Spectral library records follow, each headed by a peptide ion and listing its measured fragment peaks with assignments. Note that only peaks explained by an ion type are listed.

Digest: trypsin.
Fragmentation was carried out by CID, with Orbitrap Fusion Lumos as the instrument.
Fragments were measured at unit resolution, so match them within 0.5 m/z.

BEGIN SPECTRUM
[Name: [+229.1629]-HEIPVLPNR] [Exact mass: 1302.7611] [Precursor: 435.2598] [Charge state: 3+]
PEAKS
348.27 [999](y6 2+)  609.42 [584](b3)
695.47 [206](y6)  305.24 [196](b3 2+)
610.42 [131](b3 13C)  386.24 [91](y3)
403.29 [80](b5 2+)  499.34 [72](y4)
496.36 [72](b2)  696.47 [61](y6 13C)
459.86 [53](b6 2+)  353.75 [34](b4 2+)
598.40 [30](y5)  387.29 [16](y3 13C)
497.33 [14](b2 13C)  500.35 [14](y4 13C)
END SPECTRUM
Reliability: 99%